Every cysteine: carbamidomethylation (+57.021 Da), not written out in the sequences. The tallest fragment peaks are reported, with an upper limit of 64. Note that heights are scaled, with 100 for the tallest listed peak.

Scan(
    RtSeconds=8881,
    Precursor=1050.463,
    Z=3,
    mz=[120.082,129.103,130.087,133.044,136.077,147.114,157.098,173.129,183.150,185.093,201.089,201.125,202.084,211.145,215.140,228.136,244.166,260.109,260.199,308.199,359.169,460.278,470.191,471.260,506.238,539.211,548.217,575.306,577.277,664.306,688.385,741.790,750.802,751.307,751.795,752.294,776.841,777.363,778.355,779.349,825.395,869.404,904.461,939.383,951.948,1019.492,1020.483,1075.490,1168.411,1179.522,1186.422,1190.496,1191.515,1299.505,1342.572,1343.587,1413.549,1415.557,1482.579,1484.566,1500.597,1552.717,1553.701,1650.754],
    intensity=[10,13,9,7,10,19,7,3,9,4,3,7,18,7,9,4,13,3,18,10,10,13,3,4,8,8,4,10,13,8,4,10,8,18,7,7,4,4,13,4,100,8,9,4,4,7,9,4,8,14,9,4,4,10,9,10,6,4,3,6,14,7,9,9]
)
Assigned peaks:
imm F: 120.08
y1-H2O: 129.10
y1-NH3: 130.09
imm C(cam): 133.04
imm Y: 136.08
y1: 147.11
int(SP-CO): 157.10
int(SI-CO): 173.13
int(PL-CO): 183.15
int(SP): 185.09
int(AE): 201.09
int(SI): 201.13
int(NS): 202.08
int(PL): 211.15
int(IN): 228.14
y2: 260.20
int(PPL): 308.20
b3: 359.17
y4: 460.28
b8++: 470.19
int(PPLY): 471.26
b4: 506.24
y5: 575.31
b5: 577.28
b6: 664.31
y6: 688.39
b13-H2O++: 741.79
b13++: 750.80
y14++: 825.40
y8: 904.46
y9: 1019.49
b10-H2O: 1168.41
y10: 1179.52
b10: 1186.42
b11: 1299.51
y11: 1342.57
b12: 1413.55
b13-H2O: 1482.58
b13: 1500.60
y13: 1552.72
What it could be:
  RSDFASN(deam)CCSINSPPLYCDSEIDAELK (confidence 0.95)
Modifications: deamidation on N7
Chemical formula: C130H201N35O50S3
Theoretical neutral mass: 3148.3424 Da

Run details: The origin of the sample is Homo sapiens. Conditions of this sample: method: Q Exactive, LC-MS/MS. Frag. method: HCD.